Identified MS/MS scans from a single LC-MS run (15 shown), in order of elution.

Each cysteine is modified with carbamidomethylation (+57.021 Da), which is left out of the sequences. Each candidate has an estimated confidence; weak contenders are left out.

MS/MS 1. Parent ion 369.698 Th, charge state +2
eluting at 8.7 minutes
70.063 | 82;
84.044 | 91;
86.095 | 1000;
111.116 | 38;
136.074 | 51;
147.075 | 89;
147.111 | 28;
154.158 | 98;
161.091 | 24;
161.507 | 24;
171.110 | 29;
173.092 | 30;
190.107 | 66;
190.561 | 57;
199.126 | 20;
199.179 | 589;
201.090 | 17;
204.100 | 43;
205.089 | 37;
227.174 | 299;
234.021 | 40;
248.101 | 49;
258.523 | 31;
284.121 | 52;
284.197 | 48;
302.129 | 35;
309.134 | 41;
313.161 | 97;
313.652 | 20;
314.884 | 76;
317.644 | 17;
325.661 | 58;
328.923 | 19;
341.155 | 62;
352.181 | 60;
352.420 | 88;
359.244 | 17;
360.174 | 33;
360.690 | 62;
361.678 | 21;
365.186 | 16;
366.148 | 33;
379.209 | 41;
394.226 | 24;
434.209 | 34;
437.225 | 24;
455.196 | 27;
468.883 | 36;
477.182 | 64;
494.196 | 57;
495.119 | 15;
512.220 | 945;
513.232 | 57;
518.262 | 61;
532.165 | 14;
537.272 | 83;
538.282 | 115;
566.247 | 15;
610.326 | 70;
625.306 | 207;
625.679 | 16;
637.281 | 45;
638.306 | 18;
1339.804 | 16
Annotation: 147.075 = y1 +Q, 204.100 = y2 +G, 341.155 = y3 +H, 455.196 = y4 +N, 512.220 = y5 +G, 625.306 = y6 +L, 313.161 = y6^2+, 227.174 = b2 +LL, 284.197 = b3 +G, 248.101 = y5-NH3^2+, 199.179 = a2, 360.690 = precursor-H2O^2+, 366.148 = GNHG internal, 84.044 = Q-NH3 immonium, 86.095 = L/I immonium
Best hit: LLGNHGQ, high
Modifications: none
Monoisotopic mass: 737.3820 Da
Matched intensity: 64%
Backbone bonds with an ion: 6 of 6
Protein: Ubiquilin-1 (L484_006581, W9S8S6)
Protein positions: 547-553

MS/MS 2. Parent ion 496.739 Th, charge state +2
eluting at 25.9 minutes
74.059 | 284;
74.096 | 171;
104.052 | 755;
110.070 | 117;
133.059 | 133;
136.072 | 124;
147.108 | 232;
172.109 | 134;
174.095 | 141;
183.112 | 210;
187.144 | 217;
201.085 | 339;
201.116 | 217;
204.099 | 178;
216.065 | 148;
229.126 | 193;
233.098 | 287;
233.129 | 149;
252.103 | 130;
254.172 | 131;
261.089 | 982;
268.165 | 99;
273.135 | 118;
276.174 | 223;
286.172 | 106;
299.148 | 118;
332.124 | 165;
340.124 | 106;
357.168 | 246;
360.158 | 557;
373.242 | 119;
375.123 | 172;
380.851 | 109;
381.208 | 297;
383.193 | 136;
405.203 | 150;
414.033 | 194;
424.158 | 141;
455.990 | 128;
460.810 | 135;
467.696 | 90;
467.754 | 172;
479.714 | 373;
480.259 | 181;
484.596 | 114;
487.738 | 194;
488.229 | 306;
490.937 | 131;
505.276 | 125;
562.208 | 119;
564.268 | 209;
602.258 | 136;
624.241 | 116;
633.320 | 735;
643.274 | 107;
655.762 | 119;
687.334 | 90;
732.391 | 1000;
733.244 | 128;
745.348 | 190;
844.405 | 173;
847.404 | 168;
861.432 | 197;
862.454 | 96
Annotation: 405.203 = y3 +ETR, 633.320 = y5 +EV, 732.391 = y6 +V, 861.432 = y7 +E, 261.089 = b2 +ME, 360.158 = b3 +V, 844.405 = y7-NH3, 233.098 = a2, 487.738 = precursor-H2O^2+, 488.229 = precursor-NH3^2+, 74.059 = T immonium, 104.052 = M immonium
Best hit: MEVEVETR, fairly high
Modifications: none
Monoisotopic mass: 991.4644 Da
Matched intensity: 41%
Backbone bonds with an ion: 4 of 7
Protein: nicotinate-nucleotide diphosphorylase (carboxylating) (L484_009961, W9SGV4)
Protein positions: 260-267

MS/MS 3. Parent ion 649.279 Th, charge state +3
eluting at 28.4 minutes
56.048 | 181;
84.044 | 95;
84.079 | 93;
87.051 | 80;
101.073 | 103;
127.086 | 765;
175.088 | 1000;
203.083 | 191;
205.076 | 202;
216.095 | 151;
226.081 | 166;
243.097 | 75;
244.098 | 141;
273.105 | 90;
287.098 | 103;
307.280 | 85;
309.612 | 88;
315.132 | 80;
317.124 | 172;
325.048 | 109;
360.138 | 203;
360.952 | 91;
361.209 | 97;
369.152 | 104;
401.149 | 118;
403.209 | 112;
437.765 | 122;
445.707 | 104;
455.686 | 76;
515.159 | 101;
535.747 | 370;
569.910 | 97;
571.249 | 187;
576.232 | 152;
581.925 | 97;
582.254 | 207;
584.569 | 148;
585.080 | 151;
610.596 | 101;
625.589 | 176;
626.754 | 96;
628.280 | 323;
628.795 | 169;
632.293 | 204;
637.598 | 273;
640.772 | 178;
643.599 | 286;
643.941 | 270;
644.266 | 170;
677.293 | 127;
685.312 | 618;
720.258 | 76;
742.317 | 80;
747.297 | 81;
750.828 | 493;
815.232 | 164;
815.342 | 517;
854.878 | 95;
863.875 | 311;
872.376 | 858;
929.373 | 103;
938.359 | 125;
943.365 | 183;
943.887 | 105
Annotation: 403.209 = y3 +PMR, 535.747 = y8^2+, 628.280 = y10^2+ +GQ, 685.312 = y11^2+ +N, 750.828 = y12^2+ +M, 815.342 = y13^2+ +E, 872.376 = y14^2+ +N, 625.589 = y15^3+ +M, 203.083 = b2 +AM, 317.124 = b3 +N, 445.707 = y7-NH3^2+, 742.317 = y12-NH3^2+, 863.875 = y14-NH3^2+, 929.373 = y15-NH3^2+, 175.088 = a2, 643.599 = precursor-NH3^3+, 84.044 = E-H2O immonium
Best hit: AMNEMNGQYCSTRPMR, fairly high
Modifications: only the fixed ones
Monoisotopic mass: 1944.8063 Da
Matched intensity: 46%
Backbone bonds with an ion: 8 of 15
Protein: Polyadenylate-binding protein RBP45 (L484_017833, W9QQ20)
Protein positions: 224-239

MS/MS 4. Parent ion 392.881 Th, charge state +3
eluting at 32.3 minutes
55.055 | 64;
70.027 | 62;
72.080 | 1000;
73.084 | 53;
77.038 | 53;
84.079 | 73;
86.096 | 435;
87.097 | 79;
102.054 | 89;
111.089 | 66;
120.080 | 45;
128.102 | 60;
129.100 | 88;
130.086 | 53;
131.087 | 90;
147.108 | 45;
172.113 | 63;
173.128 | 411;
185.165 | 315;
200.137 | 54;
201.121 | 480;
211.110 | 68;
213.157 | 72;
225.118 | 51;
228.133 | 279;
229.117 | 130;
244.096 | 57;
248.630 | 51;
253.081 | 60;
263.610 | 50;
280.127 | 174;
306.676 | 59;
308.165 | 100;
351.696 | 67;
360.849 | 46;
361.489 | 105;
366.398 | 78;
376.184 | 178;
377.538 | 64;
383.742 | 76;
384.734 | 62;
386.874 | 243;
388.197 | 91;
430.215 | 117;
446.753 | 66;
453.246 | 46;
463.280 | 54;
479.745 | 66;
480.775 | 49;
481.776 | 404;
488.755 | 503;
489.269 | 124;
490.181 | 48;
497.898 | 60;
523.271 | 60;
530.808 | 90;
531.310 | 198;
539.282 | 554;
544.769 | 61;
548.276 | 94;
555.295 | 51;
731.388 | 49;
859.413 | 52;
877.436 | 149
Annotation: 548.276 = y4, 877.436 = y7 +ESL, 488.755 = y8^2+ +V, 539.282 = y9^2+ +T, 201.121 = b2 +VT, 129.100 = y1-H2O, 130.086 = y1-NH3, 859.413 = y7-H2O, 430.215 = y7-H2O^2+, 479.745 = y8-H2O^2+, 173.128 = a2, 386.874 = precursor-H2O^3+, 229.117 = VE internal, 72.080 = V immonium, 84.079 = K-NH3 immonium, 86.096 = L/I immonium, 102.054 = E immonium, 73.084 = V immonium M+1
Best hit: VTVESLTYHK, fairly high
Modifications: none
Monoisotopic mass: 1175.6186 Da
Matched intensity: 53%
Backbone bonds with an ion: 4 of 9
Protein: Pollen-specific protein SF3 (L484_001871, W9RG07)
Protein positions: 121-130

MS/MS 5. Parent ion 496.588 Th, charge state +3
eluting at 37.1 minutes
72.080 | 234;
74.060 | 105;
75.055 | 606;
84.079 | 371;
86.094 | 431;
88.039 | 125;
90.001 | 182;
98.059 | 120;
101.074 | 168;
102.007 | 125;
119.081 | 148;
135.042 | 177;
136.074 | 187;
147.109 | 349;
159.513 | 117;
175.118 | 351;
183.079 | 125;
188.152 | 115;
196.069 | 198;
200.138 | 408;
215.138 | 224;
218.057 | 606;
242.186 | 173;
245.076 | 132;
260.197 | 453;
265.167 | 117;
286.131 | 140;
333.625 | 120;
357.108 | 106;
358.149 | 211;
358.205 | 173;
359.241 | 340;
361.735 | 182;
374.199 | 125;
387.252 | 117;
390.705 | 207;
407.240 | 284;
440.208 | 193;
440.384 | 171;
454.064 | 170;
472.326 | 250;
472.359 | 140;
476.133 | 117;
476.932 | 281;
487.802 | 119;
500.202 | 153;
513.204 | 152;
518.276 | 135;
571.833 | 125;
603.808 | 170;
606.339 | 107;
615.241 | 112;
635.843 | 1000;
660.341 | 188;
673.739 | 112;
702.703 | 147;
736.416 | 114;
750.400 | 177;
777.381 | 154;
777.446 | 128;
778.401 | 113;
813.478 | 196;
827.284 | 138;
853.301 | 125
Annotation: 74.060 = y1^2+ +K, 260.197 = y2 +L, 813.478 = y7, 407.240 = y7^2+, 635.843 = y11^2+, 218.057 = b2 +GC, 242.186 = y2-H2O, 72.080 = V immonium, 84.079 = K-NH3 immonium, 86.094 = L/I immonium, 88.039 = D immonium
Best hit: GCEEAKPVIEDLK, fairly high
Modifications: only the fixed ones
Monoisotopic mass: 1486.7337 Da
Matched intensity: 30%
Backbone bonds with an ion: 4 of 12
Protein: Dienelactone hydrolase domain-containing protein (L484_010049, W9RL70)
Protein positions: 102-114

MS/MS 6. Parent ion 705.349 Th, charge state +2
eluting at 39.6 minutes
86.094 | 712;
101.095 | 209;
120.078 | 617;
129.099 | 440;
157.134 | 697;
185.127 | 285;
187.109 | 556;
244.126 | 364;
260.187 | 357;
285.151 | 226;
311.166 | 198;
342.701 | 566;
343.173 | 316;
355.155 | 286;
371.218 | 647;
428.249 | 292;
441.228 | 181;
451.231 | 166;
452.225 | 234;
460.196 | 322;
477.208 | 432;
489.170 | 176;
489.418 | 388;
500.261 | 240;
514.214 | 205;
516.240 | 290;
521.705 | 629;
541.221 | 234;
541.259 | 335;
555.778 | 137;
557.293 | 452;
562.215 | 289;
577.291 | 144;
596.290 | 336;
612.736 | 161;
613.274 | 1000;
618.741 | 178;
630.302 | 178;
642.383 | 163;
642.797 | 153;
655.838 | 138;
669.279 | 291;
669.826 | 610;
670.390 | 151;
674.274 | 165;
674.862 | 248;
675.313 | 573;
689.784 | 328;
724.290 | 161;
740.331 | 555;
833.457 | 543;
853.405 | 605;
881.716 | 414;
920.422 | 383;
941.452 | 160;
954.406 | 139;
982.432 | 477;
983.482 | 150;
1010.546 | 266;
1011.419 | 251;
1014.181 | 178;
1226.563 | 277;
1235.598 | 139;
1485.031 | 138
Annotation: 451.231 = y3 +FER, 740.331 = y6 +SSD, 853.405 = y7 +L, 982.432 = y8 +E, 555.778 = y9^2+ +K, 669.826 = y11^2+ +LD, 185.127 = b2 +AL, 428.249 = b4 +DK, 557.293 = b5 +E, 670.390 = b6 +L, 1235.598 = b11, 941.452 = b9-H2O, 157.134 = a2, 642.383 = a6, 86.094 = L/I immonium, 120.078 = F immonium
Best hit: ALDKELSSDFER, high
Modifications: none
Monoisotopic mass: 1408.6834 Da
Matched intensity: 29%
Backbone bonds with an ion: 8 of 11
Protein: Annexin (L484_022108, W9QYY2)
Protein positions: 64-75

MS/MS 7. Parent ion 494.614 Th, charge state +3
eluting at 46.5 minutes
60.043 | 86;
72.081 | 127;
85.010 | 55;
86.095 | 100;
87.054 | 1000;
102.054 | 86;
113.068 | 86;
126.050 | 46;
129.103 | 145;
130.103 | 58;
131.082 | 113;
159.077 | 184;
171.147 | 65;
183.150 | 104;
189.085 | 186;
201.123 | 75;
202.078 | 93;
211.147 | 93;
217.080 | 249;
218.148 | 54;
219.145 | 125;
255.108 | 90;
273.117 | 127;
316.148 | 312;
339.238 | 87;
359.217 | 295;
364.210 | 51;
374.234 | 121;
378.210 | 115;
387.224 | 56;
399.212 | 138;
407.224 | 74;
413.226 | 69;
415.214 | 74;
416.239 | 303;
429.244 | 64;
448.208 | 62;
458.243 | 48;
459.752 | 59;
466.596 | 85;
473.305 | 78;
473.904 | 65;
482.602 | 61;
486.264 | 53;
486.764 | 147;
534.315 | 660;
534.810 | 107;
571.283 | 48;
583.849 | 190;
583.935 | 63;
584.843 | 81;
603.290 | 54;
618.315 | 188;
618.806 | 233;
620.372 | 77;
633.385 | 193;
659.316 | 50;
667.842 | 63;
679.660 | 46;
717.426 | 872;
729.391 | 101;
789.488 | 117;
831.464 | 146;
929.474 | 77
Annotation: 448.208 = y4, 729.391 = y7 +PLA, 429.244 = y8^2+ +K, 534.315 = y10^2+ +PL, 583.849 = y11^2+ +V, 633.385 = y12^2+ +V, 217.080 = b2 +SE, 316.148 = b3 +V, 415.214 = b4 +V, 273.117 = y2-NH3, 60.043 = a1, 189.085 = a2, 387.224 = a4, 339.238 = PLK internal, 72.081 = V immonium, 86.095 = L/I immonium, 102.054 = E immonium
Best hit: SEVVPLKPLASADR, fairly high
Modifications: none
Monoisotopic mass: 1480.8249 Da
Matched intensity: 30%
Backbone bonds with an ion: 6 of 13
Protein: Nuclear pore complex protein (L484_012581, W9QKS5)
Protein positions: 171-184
Probably co-isolated: ASNPFVNLK [z=2] - 159.077 = b2, 473.305 = y4, 620.372 = y5, 717.426 = y6, 831.464 = y7

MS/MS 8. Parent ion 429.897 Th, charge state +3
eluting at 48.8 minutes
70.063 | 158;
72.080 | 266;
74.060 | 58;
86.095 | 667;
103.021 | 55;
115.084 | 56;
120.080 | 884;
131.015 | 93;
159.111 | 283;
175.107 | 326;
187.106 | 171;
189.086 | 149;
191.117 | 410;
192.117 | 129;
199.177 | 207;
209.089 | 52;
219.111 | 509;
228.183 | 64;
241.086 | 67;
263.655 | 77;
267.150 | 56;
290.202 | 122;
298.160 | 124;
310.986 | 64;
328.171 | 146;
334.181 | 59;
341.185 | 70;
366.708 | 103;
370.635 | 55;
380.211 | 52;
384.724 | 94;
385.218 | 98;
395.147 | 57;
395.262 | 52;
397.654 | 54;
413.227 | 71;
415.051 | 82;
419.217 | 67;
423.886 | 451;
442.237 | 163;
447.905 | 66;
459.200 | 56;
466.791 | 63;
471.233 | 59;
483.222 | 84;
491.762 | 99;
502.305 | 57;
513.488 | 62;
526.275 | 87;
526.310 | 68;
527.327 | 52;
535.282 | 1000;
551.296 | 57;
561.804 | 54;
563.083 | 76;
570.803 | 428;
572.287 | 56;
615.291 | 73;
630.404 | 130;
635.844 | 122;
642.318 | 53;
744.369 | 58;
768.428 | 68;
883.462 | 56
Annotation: 413.227 = y3 +HTR, 526.310 = y4 +L, 263.655 = y4^2+, 768.428 = y6 +LE, 384.724 = y6^2+, 883.462 = y7 +D, 442.237 = y7^2+, 491.762 = y8^2+ +V, 535.282 = y9^2+ +S, 570.803 = y10^2+ +A, 219.111 = b2 +FA, 526.275 = y9-H2O^2+, 561.804 = y10-H2O^2+, 744.369 = b7-H2O, 191.117 = a2, 423.886 = precursor-H2O^3+, 159.111 = SV-CO internal, 187.106 = SV internal, 72.080 = V immonium, 74.060 = T immonium, 86.095 = L/I immonium, 120.080 = F immonium
Best hit: FASVDLELHTR, high
Modifications: none
Monoisotopic mass: 1286.6619 Da
Matched intensity: 62%
Backbone bonds with an ion: 7 of 10
Protein: oligopeptidase A (L484_016118, W9RQH4)
Protein positions: 677-687

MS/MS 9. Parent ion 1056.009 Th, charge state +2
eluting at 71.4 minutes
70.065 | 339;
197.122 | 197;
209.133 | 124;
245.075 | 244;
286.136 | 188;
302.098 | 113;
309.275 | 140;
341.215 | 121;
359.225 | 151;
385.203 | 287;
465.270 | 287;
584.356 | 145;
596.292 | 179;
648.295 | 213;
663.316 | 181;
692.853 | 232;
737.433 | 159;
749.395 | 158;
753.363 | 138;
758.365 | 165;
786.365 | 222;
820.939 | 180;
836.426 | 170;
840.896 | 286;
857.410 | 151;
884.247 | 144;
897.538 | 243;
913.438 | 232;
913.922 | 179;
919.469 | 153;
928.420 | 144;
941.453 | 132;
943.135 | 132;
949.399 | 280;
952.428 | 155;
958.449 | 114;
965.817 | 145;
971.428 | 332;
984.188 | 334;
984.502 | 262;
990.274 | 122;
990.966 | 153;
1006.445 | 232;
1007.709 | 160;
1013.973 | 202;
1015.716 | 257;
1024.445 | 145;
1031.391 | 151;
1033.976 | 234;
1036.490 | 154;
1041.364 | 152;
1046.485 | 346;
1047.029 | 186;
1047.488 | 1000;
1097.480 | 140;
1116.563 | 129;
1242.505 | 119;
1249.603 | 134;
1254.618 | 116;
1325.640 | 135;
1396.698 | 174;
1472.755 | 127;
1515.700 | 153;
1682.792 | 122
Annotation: 941.453 = y8, 1254.618 = y11 +ALE, 1325.640 = y12 +A, 1396.698 = y13 +A, 913.438 = y16^2+ +ENW, 286.136 = b3 +GID, 928.420 = b9, 1047.488 = precursor-NH3^2+, 70.065 = P immonium
Best hit: GIDENWAAALEHNPEAFAR, fairly high
Modifications: none
Monoisotopic mass: 2109.9868 Da
Matched intensity: 20%
Backbone bonds with an ion: 6 of 18
Protein: DNA damage-inducible protein 1 (L484_023749, W9RCT4)
Protein positions: 175-193

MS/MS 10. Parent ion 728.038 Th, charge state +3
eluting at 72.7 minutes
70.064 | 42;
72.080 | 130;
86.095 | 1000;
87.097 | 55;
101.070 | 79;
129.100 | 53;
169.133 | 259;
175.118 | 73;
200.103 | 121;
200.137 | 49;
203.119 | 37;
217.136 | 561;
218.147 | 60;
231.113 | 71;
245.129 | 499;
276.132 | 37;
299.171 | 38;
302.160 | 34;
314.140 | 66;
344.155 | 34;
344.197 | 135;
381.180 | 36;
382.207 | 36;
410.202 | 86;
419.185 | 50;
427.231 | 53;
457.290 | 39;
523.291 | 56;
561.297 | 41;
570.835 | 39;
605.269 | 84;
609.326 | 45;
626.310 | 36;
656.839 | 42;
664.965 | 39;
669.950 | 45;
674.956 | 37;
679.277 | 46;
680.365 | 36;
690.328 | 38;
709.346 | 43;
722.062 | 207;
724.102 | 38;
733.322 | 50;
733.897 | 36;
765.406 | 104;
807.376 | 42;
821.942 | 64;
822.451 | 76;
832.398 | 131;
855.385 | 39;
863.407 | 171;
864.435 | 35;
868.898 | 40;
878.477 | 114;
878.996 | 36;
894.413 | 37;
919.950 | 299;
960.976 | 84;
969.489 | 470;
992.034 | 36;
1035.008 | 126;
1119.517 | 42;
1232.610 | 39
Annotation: 175.118 = y1 +R, 419.185 = y3 +ED, 605.269 = y4 +W, 733.322 = y5 +Q, 832.398 = y6 +V, 1119.517 = y9 +GMV, 1232.610 = y10 +L, 863.407 = y14^2+, 919.950 = y15^2+ +L, 969.489 = y16^2+ +V, 1035.008 = y17^2+ +M, 245.129 = b2 +IM, 344.197 = b3 +V, 457.290 = b4 +L, 626.310 = b11^2+, 960.976 = y16-NH3^2+, 523.291 = b9-H2O^2+, 217.136 = a2, 72.080 = V immonium, 86.095 = L/I immonium, 101.070 = Q immonium
Best hit: IMVLNNQHLGMVVQWEDR, high
Modifications: none
Monoisotopic mass: 2181.0823 Da
Matched intensity: 62%
Backbone bonds with an ion: 12 of 17
Protein: Acetolactate synthase (L484_001099, W9R5V6)
Protein positions: 556-573

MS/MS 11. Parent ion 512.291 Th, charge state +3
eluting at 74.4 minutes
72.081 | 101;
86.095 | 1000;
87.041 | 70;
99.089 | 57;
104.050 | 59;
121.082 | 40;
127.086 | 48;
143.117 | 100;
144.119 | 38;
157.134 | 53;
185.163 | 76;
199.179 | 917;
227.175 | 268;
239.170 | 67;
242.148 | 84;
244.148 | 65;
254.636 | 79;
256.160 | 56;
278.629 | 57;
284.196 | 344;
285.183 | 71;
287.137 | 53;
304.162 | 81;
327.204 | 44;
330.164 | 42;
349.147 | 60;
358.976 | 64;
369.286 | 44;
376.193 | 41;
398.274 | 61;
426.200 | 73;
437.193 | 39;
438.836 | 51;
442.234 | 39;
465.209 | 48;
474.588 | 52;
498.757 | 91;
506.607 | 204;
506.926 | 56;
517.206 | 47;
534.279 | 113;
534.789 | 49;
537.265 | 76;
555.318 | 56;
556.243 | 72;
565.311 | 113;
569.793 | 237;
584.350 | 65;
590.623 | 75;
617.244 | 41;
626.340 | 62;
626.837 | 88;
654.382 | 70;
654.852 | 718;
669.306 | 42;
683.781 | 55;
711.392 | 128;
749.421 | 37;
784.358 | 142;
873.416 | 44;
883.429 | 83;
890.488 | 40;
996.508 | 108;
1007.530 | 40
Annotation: 304.162 = y2 +ER, 556.243 = y4 +HD, 278.629 = y4^2+, 784.358 = y6 +EV, 883.429 = y7 +V, 996.508 = y8 +L, 498.757 = y8^2+, 534.279 = y9^2+ +A, 569.793 = y10^2+ +A, 626.340 = y11^2+ +L, 654.852 = y12^2+ +G, 711.392 = y13^2+ +L, 227.175 = b2 +LL, 284.196 = b3 +G, 287.137 = y2-NH3, 199.179 = a2, 506.607 = precursor-NH3^3+, 242.148 = GLA internal, 72.081 = V immonium, 86.095 = L/I immonium, 626.837 = y11^2+ M+1
Best hit: LLGLAALVEVHDER, high
Modifications: none
Monoisotopic mass: 1533.8515 Da
Matched intensity: 67%
Backbone bonds with an ion: 10 of 13
Protein: indole-3-glycerol-phosphate synthase (L484_004864, W9QFM4)
Protein positions: 282-295

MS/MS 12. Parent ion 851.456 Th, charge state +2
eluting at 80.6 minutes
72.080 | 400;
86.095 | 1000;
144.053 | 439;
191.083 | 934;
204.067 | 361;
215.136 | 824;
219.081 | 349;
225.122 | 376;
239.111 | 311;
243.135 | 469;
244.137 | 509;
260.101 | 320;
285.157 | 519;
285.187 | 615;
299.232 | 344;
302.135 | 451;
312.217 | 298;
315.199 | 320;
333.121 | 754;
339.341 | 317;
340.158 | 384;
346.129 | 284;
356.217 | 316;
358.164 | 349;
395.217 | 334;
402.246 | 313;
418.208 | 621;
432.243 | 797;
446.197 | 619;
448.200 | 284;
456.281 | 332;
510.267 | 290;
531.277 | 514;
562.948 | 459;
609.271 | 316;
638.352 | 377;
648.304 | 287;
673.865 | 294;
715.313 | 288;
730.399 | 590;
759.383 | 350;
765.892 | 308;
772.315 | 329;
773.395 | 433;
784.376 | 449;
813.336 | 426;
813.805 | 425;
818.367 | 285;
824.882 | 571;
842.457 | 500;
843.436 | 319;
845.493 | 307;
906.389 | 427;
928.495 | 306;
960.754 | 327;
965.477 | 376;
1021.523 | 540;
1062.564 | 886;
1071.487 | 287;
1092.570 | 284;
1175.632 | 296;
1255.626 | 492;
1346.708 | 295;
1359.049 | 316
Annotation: 432.243 = y4, 1062.564 = y9, 1175.632 = y10 +I, 1346.708 = y12 +GN, 673.865 = y12^2+, 730.399 = y13^2+ +L, 243.135 = b2 +EL, 356.217 = b3 +L, 395.217 = y7-NH3^2+, 225.122 = b2-H2O, 215.136 = a2, 842.457 = precursor-H2O^2+, 285.157 = LGN internal, 72.080 = V immonium, 86.095 = L/I immonium
Best hit: ELLGNIQQNLFDVAK, fairly high
Modifications: none
Monoisotopic mass: 1700.9097 Da
Matched intensity: 29%
Backbone bonds with an ion: 5 of 14
Protein: proline--tRNA ligase (L484_022724, W9T0E9)
Protein positions: 407-421

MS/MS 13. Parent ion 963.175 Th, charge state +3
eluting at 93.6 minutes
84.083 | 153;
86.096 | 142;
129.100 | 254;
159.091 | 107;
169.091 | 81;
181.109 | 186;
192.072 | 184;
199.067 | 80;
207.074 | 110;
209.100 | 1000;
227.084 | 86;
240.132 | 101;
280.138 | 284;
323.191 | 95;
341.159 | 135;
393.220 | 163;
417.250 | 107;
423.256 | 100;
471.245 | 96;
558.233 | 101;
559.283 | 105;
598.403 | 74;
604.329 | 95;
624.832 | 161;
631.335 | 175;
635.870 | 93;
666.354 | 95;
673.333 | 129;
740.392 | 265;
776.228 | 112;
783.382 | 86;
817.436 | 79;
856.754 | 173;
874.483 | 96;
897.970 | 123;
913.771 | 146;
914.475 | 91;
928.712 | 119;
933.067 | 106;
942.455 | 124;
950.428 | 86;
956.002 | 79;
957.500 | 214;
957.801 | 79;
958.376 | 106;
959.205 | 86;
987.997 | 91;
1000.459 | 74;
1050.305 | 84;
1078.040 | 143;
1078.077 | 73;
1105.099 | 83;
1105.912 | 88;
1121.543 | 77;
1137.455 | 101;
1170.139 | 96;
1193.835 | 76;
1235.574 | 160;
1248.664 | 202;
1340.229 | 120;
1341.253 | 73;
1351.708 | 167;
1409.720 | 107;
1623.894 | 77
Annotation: 1351.708 = y11, 740.392 = y12^2+ +K, 897.970 = y14^2+ +WE, 1340.229 = y24^2+, 209.100 = b2 +HA, 280.138 = b3 +A, 393.220 = b4 +L, 817.436 = b16^2+, 604.329 = b7-H2O, 631.335 = b13-H2O^2+, 181.109 = a2, 957.500 = precursor-NH3^3+, 86.096 = L/I immonium, 159.091 = W immonium
Best hit: HAALASALGSLTWEKPLYSEFQQLAR, fairly high
Modifications: none
Monoisotopic mass: 2886.5028 Da
Matched intensity: 36%
Backbone bonds with an ion: 7 of 25
Protein: 2-oxoadipate dioxygenase/decarboxylase (L484_021088, W9R1L8)
Protein positions: 166-191

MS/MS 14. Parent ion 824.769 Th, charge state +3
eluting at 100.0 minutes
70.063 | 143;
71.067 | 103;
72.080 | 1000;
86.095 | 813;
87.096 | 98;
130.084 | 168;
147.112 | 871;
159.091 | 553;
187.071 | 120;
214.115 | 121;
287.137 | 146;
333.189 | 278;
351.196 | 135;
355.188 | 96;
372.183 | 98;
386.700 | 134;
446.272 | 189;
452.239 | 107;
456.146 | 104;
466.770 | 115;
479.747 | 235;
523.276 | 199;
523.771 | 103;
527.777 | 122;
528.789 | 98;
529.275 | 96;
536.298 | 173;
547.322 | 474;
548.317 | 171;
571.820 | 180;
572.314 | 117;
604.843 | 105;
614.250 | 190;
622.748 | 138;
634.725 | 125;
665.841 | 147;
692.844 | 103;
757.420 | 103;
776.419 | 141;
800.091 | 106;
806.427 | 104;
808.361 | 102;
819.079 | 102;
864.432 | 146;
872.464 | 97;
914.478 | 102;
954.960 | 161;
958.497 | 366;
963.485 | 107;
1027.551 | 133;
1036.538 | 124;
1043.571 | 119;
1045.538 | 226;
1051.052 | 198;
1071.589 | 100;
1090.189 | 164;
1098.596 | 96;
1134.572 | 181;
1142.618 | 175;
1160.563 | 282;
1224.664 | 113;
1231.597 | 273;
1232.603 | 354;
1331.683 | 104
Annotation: 147.112 = y1 +K, 333.189 = y2 +W, 446.272 = y3 +L, 547.322 = y4 +T, 1045.538 = y9, 523.276 = y9^2+, 1160.563 = y10 +D, 1231.597 = y11 +A, 665.841 = y12^2+ +V, 958.497 = b9, 1071.589 = b10 +L, 1142.618 = b11 +A, 130.084 = y1-NH3, 692.844 = y13-NH3^2+, 1134.572 = y21-H2O^2+, 1224.664 = b12-NH3, 819.079 = precursor-NH3^3+, 187.071 = AD internal, 72.080 = V immonium, 86.095 = L/I immonium, 159.091 = W immonium, 1232.603 = y11 M+1
Best hit: VSWSLTGNLLAVADGNNNVTLWK, fairly high
Modifications: none
Monoisotopic mass: 2471.2809 Da
Matched intensity: 57%
Backbone bonds with an ion: 10 of 22

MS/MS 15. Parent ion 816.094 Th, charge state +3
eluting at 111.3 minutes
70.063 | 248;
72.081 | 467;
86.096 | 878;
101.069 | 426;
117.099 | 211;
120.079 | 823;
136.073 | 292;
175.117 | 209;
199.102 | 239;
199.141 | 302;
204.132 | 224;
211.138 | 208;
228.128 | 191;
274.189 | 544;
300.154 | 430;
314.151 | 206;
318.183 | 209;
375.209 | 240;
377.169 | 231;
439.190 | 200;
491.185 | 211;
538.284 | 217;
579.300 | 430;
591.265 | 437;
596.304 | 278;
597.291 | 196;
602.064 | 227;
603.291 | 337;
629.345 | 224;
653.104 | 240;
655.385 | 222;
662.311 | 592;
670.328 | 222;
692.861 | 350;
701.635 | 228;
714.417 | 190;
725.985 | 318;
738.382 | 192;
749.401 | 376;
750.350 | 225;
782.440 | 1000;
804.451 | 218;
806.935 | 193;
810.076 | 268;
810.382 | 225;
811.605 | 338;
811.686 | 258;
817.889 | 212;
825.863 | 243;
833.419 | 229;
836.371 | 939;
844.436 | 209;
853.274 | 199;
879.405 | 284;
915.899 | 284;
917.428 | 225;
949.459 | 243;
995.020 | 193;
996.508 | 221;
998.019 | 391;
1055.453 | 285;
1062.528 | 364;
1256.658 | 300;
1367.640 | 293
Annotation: 175.117 = y1 +R, 274.189 = y2 +V, 591.265 = y5 +SDD, 662.311 = y6 +A, 836.371 = y8 +SS, 949.459 = y9 +L, 1062.528 = y10 +L, 199.141 = b2 +VV, 782.440 = b8, 1256.658 = b12, 538.284 = b5-NH3, 810.076 = precursor-H2O^3+, 603.291 = PMFVQ internal, 70.063 = P immonium, 72.081 = V immonium, 86.096 = L/I immonium, 101.069 = Q immonium, 120.079 = F immonium
Best hit: VVIDQGAVPMFVQLLSSASDDVR, fairly high
Modifications: none
Monoisotopic mass: 2445.2574 Da
Matched intensity: 43%
Backbone bonds with an ion: 10 of 22

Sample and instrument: Sample: Morus alba. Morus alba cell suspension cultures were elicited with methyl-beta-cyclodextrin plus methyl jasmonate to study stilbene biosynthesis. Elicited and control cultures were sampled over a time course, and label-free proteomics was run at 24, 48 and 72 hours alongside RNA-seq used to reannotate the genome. Recorded for this sample: material: suspension culture cells; extract: total protein, phenol extraction, tryptic digest. Digestion was done with trypsin. Instrument: 6550 iFunnel Q-TOF LC/MS, CID.